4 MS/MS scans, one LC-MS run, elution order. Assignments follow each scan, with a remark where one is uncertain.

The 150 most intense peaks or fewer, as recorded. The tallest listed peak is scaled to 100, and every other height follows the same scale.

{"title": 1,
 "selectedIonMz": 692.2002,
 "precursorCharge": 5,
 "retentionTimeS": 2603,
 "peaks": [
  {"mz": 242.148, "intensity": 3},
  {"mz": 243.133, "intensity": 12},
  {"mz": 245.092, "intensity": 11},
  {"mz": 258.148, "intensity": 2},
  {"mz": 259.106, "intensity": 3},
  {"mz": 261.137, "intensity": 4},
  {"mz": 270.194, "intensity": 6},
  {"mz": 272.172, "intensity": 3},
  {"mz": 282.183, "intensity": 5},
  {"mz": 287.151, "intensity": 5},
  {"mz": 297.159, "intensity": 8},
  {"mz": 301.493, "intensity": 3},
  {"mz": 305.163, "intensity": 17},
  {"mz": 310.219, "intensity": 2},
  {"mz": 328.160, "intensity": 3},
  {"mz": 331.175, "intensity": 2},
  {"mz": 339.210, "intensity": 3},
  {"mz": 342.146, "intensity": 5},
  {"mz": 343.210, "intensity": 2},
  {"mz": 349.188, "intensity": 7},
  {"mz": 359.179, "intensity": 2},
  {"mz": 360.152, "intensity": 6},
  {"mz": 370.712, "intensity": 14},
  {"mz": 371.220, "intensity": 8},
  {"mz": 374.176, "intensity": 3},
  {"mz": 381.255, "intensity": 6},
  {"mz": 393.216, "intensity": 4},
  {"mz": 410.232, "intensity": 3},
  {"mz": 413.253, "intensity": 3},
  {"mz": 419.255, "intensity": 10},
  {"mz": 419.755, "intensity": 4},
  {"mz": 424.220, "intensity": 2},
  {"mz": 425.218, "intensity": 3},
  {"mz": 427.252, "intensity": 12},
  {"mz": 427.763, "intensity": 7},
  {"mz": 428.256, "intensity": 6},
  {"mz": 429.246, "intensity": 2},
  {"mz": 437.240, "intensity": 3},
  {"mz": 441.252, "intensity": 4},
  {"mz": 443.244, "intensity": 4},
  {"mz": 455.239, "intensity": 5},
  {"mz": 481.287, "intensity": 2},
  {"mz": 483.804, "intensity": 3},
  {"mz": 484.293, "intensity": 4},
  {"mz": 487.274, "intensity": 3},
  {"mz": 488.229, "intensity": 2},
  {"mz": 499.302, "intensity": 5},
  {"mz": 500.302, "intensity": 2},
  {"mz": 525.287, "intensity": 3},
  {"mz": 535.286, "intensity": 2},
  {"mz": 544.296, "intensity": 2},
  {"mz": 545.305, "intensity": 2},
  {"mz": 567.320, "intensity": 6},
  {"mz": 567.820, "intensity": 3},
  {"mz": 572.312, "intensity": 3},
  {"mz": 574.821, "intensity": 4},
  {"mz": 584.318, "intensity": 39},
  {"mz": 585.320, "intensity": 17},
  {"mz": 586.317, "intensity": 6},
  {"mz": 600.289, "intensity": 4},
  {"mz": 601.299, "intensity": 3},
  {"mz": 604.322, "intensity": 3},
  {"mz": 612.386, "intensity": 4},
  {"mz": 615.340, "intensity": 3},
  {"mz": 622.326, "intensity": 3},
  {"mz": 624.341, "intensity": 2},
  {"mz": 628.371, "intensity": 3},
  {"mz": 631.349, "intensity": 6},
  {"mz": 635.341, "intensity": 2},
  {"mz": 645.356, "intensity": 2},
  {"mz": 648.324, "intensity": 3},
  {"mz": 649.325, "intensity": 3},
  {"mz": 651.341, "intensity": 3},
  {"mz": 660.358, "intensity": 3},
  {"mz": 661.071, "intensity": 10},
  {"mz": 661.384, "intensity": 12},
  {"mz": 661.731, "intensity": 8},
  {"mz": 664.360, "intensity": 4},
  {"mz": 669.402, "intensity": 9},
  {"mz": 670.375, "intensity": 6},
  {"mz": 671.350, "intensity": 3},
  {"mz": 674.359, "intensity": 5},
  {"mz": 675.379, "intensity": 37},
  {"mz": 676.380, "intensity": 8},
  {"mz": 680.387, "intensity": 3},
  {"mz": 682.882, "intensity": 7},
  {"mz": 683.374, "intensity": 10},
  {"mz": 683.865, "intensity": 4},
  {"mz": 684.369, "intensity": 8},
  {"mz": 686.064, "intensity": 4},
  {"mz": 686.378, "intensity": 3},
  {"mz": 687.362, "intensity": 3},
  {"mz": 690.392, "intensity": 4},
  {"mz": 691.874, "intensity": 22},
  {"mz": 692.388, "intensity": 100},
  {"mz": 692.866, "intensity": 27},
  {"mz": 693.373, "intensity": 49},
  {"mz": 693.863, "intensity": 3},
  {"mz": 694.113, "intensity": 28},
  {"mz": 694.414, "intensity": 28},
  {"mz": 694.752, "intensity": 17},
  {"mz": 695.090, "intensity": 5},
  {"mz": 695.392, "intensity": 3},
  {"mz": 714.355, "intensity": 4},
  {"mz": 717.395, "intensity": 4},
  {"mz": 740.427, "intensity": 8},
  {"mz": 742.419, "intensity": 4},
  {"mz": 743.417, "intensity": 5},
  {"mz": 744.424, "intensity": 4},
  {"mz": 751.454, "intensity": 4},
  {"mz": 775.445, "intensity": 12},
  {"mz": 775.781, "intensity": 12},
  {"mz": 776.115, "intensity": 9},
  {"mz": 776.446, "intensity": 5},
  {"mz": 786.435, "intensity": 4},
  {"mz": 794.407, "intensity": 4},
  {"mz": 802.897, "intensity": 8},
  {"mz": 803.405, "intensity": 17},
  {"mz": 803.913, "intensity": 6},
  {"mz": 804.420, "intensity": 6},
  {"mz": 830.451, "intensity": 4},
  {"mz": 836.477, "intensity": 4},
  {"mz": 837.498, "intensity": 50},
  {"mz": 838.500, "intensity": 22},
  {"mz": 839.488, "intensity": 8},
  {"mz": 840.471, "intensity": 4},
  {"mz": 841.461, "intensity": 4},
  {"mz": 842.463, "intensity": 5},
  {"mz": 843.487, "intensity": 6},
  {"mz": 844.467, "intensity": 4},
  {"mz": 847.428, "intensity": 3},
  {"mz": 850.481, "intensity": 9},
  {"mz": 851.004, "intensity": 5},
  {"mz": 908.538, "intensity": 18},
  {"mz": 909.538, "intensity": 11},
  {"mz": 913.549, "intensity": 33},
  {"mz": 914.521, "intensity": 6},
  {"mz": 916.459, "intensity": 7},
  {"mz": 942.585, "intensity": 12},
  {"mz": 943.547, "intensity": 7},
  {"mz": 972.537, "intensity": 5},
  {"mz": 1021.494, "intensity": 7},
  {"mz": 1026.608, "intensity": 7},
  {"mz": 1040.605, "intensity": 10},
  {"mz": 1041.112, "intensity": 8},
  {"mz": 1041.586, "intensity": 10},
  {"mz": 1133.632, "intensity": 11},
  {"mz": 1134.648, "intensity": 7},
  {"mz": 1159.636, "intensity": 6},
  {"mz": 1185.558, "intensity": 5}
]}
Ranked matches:
1. VPLAGAAGGPGIGR(+28.03)AAGR(+28.03)GIPAGVPM(+15.99)PQAPAGLAGPVR [outside chance, 20%]
2. VPLAGAAGGP(+15.99)GIGR(+28.03)AAGR(+28.03)GIPAGVPMPQAPAGLAGPVR [outside chance, 5%]
3. something unlisted [favoured, 75%]
The peaks do not settle the modification site.
Fragment matches for the first candidate: 499.302 = y5, 612.386 = y6 +L, 669.402 = y7 +G, 740.427 = y8 +A, 837.498 = y9 +P, 419.255 = y9 2+, 908.538 = y10 +A, 1133.632 = y12 +PQ, 567.320 = y12 2+, 686.064 = y21 3+, 310.219 = b3 +VPL, 381.255 = b4 +A, 1040.605 = b24 2+, 775.445 = b26 3+ +PM(+15.99), 850.481 = b28 3+ +PQ, 794.407 = y17-NH3 2+, 830.451 = b11-H2O, 943.547 = b12-H2O, 628.371 = b15-H2O 2+, 282.183 = PLA internal, 297.159 = PQA internal, 419.755 = y9 2+ isotope, 500.302 = y5 isotope, 567.820 = y12 2+ isotope, 775.781 = b26 3+ isotope, 776.115 = b26 3+ 2nd isotope, 776.446 = b26 3+ 3rd isotope, 838.500 = y9 isotope, 909.538 = y10 isotope, 1041.112 = b24 2+ isotope

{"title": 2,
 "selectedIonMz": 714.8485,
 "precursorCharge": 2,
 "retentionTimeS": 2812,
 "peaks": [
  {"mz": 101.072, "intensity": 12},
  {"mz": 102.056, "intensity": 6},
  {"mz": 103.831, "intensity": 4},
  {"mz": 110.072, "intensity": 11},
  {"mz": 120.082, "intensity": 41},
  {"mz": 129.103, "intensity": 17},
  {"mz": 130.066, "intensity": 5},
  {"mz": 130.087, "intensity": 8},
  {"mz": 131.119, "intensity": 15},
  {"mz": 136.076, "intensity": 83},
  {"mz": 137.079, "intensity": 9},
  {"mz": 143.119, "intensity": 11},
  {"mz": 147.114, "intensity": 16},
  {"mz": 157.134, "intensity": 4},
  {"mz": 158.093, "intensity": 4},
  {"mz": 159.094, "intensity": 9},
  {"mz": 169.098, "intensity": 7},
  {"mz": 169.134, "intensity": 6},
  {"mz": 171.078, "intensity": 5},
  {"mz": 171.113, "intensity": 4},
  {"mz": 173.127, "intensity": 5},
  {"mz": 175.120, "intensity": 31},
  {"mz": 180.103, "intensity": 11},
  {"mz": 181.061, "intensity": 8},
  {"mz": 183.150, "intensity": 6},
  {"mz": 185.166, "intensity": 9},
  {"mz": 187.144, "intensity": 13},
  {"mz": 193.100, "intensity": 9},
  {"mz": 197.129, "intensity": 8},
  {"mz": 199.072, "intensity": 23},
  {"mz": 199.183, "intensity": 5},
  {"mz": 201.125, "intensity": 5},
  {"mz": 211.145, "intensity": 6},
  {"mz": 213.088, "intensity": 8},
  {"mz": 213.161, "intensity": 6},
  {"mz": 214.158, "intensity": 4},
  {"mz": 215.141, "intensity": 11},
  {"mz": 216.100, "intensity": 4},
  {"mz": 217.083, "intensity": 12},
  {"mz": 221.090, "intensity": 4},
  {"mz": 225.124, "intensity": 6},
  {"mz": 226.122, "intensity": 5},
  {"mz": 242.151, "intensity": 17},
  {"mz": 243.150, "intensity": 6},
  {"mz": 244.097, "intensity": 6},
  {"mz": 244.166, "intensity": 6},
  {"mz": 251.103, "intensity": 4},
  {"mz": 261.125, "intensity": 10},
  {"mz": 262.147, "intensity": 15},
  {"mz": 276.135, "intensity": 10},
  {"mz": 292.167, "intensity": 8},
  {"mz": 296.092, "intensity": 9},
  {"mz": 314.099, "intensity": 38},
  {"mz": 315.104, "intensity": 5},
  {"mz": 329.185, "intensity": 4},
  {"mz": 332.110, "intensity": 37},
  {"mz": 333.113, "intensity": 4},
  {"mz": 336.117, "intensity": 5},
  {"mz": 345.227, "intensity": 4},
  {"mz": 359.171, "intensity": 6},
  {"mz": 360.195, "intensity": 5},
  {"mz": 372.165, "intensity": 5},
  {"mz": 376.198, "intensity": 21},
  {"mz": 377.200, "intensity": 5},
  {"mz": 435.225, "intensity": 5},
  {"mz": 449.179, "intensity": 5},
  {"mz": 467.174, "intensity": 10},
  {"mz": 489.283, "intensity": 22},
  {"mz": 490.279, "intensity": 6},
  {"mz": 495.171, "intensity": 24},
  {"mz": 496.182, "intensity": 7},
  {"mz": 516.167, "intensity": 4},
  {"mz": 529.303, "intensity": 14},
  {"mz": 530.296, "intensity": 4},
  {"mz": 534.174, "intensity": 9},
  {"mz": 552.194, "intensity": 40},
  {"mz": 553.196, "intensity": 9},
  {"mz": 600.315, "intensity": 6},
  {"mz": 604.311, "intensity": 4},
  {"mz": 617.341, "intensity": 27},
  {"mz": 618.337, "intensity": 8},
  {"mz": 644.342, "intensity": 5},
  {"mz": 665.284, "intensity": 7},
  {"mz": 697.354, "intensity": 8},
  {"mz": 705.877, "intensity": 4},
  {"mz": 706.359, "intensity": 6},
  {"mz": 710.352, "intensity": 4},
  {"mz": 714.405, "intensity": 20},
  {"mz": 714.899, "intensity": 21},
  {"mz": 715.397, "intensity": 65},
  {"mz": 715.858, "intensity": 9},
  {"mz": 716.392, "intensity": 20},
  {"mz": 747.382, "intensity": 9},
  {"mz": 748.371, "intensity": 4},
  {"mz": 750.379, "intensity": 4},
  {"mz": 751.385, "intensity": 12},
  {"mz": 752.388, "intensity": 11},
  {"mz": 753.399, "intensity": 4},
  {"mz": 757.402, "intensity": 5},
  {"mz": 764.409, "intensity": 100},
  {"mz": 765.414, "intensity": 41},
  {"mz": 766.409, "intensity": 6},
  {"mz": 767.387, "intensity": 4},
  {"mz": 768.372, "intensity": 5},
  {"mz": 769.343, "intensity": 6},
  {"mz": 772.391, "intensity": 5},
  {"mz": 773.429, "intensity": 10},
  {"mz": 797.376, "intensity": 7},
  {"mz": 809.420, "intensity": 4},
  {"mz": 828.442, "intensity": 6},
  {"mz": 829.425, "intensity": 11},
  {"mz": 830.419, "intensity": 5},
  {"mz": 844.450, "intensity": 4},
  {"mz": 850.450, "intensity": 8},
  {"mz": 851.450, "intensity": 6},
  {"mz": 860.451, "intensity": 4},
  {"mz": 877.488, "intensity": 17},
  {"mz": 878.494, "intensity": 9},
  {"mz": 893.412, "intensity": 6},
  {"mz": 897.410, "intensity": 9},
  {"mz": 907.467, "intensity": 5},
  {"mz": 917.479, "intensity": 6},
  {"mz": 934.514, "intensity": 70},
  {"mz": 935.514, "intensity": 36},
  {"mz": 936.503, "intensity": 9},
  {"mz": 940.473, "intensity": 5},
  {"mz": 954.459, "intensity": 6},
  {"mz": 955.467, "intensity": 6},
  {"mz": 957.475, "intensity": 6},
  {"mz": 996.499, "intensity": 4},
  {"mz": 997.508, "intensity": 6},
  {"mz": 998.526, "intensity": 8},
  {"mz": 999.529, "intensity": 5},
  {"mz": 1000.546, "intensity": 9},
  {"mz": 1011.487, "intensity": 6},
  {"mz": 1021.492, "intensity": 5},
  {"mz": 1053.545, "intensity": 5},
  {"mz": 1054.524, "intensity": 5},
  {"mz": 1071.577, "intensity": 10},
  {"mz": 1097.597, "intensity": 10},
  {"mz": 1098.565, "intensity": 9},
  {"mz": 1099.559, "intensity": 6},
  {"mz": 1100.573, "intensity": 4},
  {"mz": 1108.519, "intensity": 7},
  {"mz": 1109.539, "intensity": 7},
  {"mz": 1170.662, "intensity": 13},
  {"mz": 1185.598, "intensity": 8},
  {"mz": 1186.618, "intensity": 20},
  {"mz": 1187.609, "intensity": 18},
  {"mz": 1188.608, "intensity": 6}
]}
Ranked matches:
1. (+27.99)-STDYGIFQINSR [probable, 90%]
Modified residues: formylation on the N-terminus | Error: +10.0 ppm | Cleavages seen: 10 of 11
Fragment matches: 175.120 = y1 +R, 262.147 = y2 +S, 376.198 = y3 +N, 489.283 = y4 +I, 617.341 = y5 +Q, 764.409 = y6 +F, 877.488 = y7 +I, 934.514 = y8 +G, 1097.597 = y9 +Y, 217.083 = b2 +(+27.99)-ST, 332.110 = b3 +D, 495.171 = b4 +Y, 552.194 = b5 +G, 665.284 = b6 +I, 158.093 = y1-NH3, 359.171 = y3-NH3, 600.315 = y5-NH3, 747.382 = y6-NH3, 860.451 = y7-NH3, 917.479 = y8-NH3, 199.072 = b2-H2O, 314.099 = b3-H2O, 534.174 = b5-H2O, 143.119 = GI-CO internal, 171.113 = GI internal, 214.158 = QI-CO internal, 242.151 = QI internal, 276.135 = FQ internal, 101.072 = Imm-Q, 120.082 = Imm-F, 136.076 = Imm-Y, 137.079 = Imm-Y isotope, 315.104 = b3-H2O isotope, 333.113 = b3 isotope, 377.200 = y3 isotope, 553.196 = b5 isotope, 765.414 = y6 isotope, 878.494 = y7 isotope, 935.514 = y8 isotope

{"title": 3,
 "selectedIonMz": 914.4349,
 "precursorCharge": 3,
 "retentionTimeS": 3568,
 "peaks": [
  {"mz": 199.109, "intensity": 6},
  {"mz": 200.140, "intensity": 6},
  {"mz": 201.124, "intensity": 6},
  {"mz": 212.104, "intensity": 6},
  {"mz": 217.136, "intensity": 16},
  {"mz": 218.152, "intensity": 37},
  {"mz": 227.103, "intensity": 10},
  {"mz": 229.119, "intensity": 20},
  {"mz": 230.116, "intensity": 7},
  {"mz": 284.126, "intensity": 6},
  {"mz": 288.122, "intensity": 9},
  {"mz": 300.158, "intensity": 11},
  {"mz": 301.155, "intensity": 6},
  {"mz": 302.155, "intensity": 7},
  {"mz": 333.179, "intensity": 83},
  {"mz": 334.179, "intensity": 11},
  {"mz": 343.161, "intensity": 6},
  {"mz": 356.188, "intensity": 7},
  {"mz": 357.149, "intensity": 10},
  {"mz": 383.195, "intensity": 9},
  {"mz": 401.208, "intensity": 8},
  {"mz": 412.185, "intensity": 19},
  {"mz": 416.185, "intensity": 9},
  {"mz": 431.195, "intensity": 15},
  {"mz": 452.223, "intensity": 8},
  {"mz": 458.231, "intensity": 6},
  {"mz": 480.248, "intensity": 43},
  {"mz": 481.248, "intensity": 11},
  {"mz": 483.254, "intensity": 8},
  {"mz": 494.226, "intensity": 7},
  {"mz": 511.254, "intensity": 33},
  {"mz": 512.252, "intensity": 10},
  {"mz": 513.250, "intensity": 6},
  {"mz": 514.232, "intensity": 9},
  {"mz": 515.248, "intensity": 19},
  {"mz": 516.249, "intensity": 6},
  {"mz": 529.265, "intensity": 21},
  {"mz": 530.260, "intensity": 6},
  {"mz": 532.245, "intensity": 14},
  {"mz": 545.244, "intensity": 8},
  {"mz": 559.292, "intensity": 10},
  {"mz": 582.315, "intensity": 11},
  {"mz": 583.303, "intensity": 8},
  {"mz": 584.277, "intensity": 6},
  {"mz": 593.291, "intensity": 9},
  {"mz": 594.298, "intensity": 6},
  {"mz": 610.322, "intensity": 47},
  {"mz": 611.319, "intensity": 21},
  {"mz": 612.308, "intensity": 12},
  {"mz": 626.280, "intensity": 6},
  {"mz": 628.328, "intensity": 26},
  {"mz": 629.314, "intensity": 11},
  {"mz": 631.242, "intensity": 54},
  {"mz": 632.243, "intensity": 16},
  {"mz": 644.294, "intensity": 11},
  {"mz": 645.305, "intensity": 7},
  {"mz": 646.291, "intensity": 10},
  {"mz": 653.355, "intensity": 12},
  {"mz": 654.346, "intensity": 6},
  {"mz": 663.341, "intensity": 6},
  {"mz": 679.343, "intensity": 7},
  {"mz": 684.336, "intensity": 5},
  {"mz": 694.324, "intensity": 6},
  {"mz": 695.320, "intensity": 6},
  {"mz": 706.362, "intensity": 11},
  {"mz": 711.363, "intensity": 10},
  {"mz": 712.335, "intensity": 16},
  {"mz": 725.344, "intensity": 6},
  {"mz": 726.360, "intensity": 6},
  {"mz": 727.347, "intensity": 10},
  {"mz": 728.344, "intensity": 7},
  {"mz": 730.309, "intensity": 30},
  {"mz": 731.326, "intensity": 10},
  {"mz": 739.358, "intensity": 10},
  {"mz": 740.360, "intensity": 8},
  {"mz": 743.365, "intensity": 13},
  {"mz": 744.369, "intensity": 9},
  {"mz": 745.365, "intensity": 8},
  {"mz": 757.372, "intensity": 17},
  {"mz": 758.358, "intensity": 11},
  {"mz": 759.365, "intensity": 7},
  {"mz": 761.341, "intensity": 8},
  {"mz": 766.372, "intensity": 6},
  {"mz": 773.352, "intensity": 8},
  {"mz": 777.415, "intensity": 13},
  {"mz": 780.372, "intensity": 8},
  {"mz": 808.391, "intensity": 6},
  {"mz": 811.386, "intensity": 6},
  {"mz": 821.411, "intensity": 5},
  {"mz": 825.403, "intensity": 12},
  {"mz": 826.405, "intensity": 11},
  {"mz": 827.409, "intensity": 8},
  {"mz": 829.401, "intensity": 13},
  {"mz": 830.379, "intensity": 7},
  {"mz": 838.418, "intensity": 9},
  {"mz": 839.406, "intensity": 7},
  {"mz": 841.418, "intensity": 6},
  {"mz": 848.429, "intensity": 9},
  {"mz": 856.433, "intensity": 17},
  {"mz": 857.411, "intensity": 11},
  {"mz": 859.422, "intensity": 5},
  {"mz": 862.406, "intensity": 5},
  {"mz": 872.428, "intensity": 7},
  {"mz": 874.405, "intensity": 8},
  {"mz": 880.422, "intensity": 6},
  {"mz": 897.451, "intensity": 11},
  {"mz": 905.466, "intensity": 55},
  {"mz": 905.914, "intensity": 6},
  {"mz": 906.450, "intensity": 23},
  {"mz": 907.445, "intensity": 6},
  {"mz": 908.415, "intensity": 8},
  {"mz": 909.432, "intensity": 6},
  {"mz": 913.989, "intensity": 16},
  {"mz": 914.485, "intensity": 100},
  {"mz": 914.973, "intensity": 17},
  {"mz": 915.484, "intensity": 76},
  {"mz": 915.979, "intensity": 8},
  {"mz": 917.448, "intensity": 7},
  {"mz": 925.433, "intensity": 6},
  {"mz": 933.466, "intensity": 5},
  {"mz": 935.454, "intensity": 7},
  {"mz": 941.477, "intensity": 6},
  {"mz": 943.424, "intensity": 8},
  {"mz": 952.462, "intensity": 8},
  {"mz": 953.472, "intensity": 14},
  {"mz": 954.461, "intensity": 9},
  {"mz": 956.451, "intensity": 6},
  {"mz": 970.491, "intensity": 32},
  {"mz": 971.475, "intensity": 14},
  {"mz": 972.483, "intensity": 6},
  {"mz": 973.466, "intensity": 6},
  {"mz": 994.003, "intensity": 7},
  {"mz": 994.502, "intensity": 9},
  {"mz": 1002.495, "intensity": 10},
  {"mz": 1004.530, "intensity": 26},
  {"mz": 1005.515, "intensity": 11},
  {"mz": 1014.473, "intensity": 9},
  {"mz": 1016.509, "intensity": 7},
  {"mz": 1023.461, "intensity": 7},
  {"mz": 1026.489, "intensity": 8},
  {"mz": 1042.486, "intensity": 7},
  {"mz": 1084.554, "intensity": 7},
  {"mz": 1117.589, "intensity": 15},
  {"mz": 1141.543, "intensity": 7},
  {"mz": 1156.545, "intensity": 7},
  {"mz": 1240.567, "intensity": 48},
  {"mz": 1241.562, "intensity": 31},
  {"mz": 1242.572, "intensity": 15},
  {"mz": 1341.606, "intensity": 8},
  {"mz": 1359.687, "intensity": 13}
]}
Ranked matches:
1. IDATQVEVNPFGETPEGQVVC(+47.98)FDAK [probable, 90%]
Modified residues: trioxidation on C21 | Error: +10.6 ppm | Cleavages seen: 16 of 24
Fragment matches: 218.152 = y2 +AK, 333.179 = y3 +D, 480.248 = y4 +F, 631.242 = y5 +C(+47.98), 730.309 = y6 +V, 1014.473 = y9 +GQV, 1240.567 = y11 +PE, 1341.606 = y12 +T, 943.424 = y17 2+, 229.119 = b2 +ID, 300.158 = b3 +A, 401.208 = b4 +T, 529.265 = b5 +Q, 628.328 = b6 +V, 757.372 = b7 +E, 970.491 = b9 +VN, 200.140 = y2-H2O, 357.149 = y6-NH3 2+, 383.195 = b4-H2O, 511.254 = b5-H2O, 610.322 = b6-H2O, 739.358 = b7-H2O, 953.472 = b9-NH3, 201.124 = a2, 199.109 = TP internal, 212.104 = NP internal, 227.103 = PE internal, 230.116 = TQ internal, 284.126 = PEG internal, 288.122 = DAT internal, 343.161 = EVN internal, 412.185 = PEGQ internal, 431.195 = PFGE internal, 458.231 = TQVE internal, 532.245 = PFGET internal, 334.179 = y3 isotope, 481.248 = y4 isotope, 632.243 = y5 isotope, 740.360 = b7-H2O isotope, 1241.562 = y11 isotope, 1242.572 = y11 2nd isotope

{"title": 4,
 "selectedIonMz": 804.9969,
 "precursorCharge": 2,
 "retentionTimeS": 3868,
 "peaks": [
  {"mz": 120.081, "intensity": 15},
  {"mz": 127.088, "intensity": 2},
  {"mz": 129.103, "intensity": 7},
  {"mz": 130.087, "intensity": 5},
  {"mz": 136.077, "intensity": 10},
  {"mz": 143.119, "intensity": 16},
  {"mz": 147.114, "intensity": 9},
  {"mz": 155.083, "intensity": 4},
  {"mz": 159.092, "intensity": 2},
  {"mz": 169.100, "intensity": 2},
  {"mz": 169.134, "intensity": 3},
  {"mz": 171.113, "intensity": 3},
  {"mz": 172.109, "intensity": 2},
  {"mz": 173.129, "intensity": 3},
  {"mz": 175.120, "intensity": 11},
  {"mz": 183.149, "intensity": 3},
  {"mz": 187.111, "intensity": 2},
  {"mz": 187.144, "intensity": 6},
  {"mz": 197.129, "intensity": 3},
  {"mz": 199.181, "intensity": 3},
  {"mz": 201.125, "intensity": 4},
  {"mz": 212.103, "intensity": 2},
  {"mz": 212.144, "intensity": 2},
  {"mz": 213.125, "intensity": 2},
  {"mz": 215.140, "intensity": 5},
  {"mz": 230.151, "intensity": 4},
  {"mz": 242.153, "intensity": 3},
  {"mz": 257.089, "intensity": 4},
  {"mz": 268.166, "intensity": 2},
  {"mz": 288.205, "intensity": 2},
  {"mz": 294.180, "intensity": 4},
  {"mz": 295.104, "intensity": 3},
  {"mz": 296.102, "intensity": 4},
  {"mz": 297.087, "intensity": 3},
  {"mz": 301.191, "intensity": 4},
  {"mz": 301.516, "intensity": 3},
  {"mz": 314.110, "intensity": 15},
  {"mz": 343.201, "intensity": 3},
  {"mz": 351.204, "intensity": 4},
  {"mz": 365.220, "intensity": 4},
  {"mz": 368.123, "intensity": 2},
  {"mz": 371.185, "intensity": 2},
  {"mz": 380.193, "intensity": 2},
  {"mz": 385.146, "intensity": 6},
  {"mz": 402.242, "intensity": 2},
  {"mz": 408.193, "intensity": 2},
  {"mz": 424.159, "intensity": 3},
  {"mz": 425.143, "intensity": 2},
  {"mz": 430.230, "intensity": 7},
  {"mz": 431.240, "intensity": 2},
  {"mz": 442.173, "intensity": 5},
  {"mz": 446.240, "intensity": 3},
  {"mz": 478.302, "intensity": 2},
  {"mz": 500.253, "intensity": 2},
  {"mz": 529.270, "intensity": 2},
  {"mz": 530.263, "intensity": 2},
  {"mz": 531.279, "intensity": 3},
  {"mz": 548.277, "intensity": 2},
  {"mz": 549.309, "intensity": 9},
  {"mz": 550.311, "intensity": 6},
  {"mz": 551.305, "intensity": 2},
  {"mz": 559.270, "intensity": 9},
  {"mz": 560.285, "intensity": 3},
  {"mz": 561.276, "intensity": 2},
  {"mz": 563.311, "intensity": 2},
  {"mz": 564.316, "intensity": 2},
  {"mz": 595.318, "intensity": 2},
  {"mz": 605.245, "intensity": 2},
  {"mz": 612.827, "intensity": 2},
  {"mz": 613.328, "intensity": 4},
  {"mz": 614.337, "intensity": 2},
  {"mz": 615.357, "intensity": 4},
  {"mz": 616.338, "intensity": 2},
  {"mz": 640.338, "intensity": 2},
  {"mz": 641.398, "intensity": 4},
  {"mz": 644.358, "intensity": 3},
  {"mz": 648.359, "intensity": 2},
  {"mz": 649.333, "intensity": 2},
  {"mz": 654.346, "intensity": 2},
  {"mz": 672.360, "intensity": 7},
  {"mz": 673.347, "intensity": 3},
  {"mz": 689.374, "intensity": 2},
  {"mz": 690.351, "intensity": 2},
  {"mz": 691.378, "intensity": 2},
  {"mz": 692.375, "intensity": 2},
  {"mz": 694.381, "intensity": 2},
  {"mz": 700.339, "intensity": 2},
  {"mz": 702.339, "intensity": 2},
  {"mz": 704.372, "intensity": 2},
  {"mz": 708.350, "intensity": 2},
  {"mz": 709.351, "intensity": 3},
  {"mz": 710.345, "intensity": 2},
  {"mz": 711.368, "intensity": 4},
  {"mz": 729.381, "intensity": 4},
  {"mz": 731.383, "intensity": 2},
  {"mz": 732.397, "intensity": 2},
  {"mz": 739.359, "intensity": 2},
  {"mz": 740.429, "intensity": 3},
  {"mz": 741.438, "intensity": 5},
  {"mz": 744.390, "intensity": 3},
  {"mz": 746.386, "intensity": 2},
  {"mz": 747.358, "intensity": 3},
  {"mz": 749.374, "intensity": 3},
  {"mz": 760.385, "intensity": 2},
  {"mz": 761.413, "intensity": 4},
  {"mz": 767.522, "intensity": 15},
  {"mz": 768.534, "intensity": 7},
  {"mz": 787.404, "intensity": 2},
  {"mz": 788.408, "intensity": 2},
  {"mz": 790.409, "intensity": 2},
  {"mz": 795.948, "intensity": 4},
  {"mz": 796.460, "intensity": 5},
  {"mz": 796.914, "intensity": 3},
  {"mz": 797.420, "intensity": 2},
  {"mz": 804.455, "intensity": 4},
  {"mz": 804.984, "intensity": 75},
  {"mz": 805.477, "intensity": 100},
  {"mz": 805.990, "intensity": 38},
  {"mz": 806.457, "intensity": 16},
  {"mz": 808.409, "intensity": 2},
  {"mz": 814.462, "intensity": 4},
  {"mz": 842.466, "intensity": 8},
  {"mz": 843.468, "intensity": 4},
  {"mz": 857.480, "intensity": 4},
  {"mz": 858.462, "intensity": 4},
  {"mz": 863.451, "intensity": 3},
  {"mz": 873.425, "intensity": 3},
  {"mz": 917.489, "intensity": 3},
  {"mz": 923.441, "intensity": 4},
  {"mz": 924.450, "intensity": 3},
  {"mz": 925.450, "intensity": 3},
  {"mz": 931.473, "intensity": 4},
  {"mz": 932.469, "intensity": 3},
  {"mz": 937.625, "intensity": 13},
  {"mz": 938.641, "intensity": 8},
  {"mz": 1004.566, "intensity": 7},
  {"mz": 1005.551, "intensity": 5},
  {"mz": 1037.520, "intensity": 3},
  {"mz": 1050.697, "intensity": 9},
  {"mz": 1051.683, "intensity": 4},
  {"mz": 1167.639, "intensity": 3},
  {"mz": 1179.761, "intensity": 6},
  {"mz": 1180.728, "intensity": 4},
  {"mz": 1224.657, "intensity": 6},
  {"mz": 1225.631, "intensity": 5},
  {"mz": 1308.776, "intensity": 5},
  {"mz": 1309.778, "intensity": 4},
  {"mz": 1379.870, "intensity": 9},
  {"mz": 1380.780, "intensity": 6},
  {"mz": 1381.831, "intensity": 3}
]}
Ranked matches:
1. SK(+14.02)AEELGLPILGVLR [probable, 90%]
Modified residues: methylation on K2 | Error: +11.3 ppm | Cleavages seen: 9 of 14
Fragment matches: 175.120 = y1 +R, 288.205 = y2 +L, 767.522 = y7, 937.625 = y9 +GL, 1050.697 = y10 +L, 1179.761 = y11 +E, 1308.776 = y12 +E, 230.151 = b2 +SK(+14.02), 301.191 = b3 +A, 430.230 = b4 +E, 559.270 = b5 +E, 672.360 = b6 +L, 729.381 = b7 +G, 842.466 = b8 +L, 212.144 = b2-H2O, 213.125 = b2-NH3, 654.346 = b6-H2O, 711.368 = b7-H2O, 531.279 = a5, 268.166 = GLP internal, 343.201 = K(+14.02)AE internal, 843.468 = b8 isotope, 1309.778 = y12 isotope

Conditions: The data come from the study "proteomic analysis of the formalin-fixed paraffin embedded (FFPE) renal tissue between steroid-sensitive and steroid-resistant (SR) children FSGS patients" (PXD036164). Species of origin: Homo sapiens. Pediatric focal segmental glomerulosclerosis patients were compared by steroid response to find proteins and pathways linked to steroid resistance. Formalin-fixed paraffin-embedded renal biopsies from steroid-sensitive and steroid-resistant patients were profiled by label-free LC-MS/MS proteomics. FFPE sections deparaffinized (xylene, ethanol series), lysed/reduced/alkylated at 99°C, trypsin digested, C18 desalted; EASY-nLC 1200 C18 75 min gradient on Q Exactive HF-X, DDA, HCD. Experimental condition: material: kidney biopsy, formalin-fixed paraffin-embedded; clinical group: focal segmental glomerulosclerosis (children). Protease used: trypsin. Fragmentation type: HCD.